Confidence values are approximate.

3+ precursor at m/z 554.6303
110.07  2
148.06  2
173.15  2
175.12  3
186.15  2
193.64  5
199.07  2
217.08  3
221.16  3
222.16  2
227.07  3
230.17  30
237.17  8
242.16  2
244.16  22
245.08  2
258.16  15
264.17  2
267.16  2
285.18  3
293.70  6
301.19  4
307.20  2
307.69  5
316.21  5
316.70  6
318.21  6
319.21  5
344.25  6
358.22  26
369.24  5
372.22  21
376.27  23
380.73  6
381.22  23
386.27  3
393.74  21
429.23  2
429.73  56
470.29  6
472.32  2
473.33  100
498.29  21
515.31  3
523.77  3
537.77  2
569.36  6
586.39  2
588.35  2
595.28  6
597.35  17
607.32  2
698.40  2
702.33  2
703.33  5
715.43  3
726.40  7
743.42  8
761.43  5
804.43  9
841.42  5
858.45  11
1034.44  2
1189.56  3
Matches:
1. (tmt)-REVEN(deam)SEDPK(tmt), high
Mods: a TMT 6/10/11-plex tag on the N-terminus, deamidation on N5 and a TMT 6/10/11-plex tag on K10
Chemical formula: C64[13C]8H118N16[15N]2O26
Calculated monoisotopic mass: 1660.8674 Da
Matched intensity: 65%
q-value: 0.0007
Organism: Homo sapiens
Stretches of unproven order: S6-E7
Peak identities: 193.64 is b1++, 199.07 is SE-H2O internal, 217.08 is SE internal, 227.07 is EN(deam)-H2O internal, 230.17 is cleaved tag, 237.17 is y2++, 245.08 is EN(deam) internal, 258.16 is b2++, 307.69 is b3++, 372.22 is b4++, 376.27 is y1, 386.27 is b1, 429.73 is b5++, 473.33 is y2, 498.29 is b2-NH3, 515.31 is b2, 537.77 is b7++, 586.39 is a3, 588.35 is y3, 595.28 is b8++, 597.35 is b3-NH3, 715.43 is a4, 726.40 is b4-NH3, 743.42 is b4, 804.43 is y5, 841.42 is b5-NH3, 858.45 is b5, 1189.56 is b8

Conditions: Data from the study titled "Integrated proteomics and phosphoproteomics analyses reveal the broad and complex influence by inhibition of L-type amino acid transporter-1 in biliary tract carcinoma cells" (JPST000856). Source species: Homo sapiens. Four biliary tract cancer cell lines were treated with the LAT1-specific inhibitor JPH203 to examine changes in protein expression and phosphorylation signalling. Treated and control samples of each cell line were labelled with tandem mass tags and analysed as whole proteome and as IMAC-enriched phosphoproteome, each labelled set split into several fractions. Sample details: strain: KKU-055; material: biliary tract cancer cells; extract: whole proteome. Digested with trypsin. Data acquired on Q Exactive.